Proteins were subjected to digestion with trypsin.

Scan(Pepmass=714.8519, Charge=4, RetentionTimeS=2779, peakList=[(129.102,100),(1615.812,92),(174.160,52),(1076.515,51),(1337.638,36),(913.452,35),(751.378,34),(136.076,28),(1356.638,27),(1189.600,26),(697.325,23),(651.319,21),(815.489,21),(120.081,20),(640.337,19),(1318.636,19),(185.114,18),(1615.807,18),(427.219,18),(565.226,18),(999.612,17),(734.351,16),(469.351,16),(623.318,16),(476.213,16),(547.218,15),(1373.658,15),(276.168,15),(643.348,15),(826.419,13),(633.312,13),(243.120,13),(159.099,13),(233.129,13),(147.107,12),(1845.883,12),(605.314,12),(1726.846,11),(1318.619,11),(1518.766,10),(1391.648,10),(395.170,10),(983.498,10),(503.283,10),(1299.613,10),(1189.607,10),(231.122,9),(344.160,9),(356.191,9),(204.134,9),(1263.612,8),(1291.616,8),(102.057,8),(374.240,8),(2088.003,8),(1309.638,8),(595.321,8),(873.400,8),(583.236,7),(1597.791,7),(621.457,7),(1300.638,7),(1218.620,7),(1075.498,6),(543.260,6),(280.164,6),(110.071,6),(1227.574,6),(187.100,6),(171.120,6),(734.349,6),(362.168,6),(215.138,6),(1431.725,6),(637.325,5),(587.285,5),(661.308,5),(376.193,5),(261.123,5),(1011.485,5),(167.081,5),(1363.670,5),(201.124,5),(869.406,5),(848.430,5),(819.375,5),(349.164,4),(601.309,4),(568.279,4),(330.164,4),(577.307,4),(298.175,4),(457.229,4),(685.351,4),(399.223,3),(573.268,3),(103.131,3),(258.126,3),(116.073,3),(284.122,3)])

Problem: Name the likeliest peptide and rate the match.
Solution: FKPTYNPYTEPSLEIYSWHEGLGK
Confidence: very high

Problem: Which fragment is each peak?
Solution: y2 +GK at 204.134 | y4 +GL at 374.240 | y5 +E at 503.283 | y6 +H at 640.337 | y7 +W at 826.419 | y8 +S at 913.452 | y8^2 at 457.229 | y9 +Y at 1076.515 | y10 +I at 1189.600 | y11 +E at 1318.636 | y12 +L at 1431.725 | y13 +S at 1518.766 | y14 +P at 1615.812 | y16 +TE at 1845.883 | b2 +FK at 276.168 | b5 +PTY at 637.325 | b6 +N at 751.378 | b6^2 at 376.193 | b7 +P at 848.430 | b8 +Y at 1011.485 | y1-18 at 129.102 | y6-17 at 623.318 | y11-18 at 1300.638 | y11-17^2 at 651.319 | y14-18 at 1597.791 | y15-18 at 1726.846 | y18-18 at 2088.003 | b3-17 at 356.191 | b6-17 at 734.351 | b11-17^2 at 661.308 | b22-17^2 at 1318.619 | a8 at 983.498 | internal SL at 201.124 | internal PY-28 at 233.129 | internal PY at 261.123 | internal PSL-18 at 280.164 | internal PSL at 298.175 | internal SLE at 330.164 | internal PTY-18 at 344.160 | internal PTY at 362.168 | internal EPSL at 427.219 | internal PTYN at 476.213 | internal PTYNP at 573.268 | H immonium at 110.071 | F immonium at 120.081 | Y immonium at 136.076